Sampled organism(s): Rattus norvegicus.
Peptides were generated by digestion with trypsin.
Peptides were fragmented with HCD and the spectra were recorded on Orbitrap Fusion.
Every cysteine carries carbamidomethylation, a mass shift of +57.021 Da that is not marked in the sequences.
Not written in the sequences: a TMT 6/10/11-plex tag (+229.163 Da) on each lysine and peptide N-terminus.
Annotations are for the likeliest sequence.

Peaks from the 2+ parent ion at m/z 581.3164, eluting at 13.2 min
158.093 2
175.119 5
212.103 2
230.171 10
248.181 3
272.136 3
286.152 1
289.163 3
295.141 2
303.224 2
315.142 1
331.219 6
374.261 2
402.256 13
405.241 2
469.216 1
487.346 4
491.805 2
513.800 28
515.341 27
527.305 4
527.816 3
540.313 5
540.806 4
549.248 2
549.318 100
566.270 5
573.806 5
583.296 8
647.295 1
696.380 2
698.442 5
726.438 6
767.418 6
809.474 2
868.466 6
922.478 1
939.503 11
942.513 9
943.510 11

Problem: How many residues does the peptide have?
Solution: 8 amino acid residues.

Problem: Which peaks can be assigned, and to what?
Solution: y1 = 175.119, y2 = 289.163, y5 = 647.295, b1 = 331.219, b2 = 402.256, b3 = 515.341, b5 = 726.438, y1-NH3 = 158.093, y2-NH3 = 272.136, y5-CH4SO = 583.296, y6-CH4SO = 696.380, y7-CH4SO = 767.418, b6-CH4SO = 809.474, a1 = 303.224, a2 = 374.261, a3 = 487.346, a5 = 698.442, precursor-CH4SO(2+) = 549.318, tag ion = 230.171

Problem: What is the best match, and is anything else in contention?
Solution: TALPNM(+15.99)NR
Match probability: 99%

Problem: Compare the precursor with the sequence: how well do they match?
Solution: m/z calculated: 581.3160. Resulting error: +0.7 ppm.

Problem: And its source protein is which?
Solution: Cadherin 10 (Cdh10, F1LR98), residues 220 to 227.